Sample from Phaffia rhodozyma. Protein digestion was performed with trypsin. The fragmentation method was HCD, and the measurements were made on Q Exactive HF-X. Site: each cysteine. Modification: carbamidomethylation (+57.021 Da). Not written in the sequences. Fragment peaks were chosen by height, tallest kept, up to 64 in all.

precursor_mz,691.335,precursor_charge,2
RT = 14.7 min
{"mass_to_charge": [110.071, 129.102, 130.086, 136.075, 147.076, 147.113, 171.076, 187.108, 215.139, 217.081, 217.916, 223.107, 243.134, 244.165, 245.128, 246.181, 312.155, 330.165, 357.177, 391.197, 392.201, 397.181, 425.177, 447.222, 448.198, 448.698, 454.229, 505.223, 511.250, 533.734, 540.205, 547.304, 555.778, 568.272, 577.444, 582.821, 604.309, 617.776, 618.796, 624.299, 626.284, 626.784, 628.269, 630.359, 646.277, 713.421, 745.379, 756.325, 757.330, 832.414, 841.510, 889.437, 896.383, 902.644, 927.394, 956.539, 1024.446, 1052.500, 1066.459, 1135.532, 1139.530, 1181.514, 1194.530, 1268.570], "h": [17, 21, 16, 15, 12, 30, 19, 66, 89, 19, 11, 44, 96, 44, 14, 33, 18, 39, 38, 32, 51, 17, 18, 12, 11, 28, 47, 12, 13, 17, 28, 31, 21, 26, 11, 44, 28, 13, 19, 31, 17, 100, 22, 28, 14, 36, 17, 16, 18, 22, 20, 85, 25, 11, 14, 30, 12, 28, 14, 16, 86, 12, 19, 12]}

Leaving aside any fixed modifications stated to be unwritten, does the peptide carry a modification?
Yes: a diglycine remnant of ubiquitin on K10.

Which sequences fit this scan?
IESYGSDSGK(gg)PK
Probability: 0.99
Next best: none

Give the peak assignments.
* 243.134 = b2+
* 215.139 = a2+
* 1139.530 = y10+
* 889.437 = y8+
* 244.165 = y2+
* 330.165 = b3+
* 147.113 = y1+
* 1052.500 = y9+
* 630.359 = y5+
* 832.414 = y7+
* 129.102 = y1-H2O+
* 312.155 = b3-H2O+
* 745.379 = y6+
* 130.086 = y1-NH3+
* 136.075 = imm. Y
* 1268.570 = y11+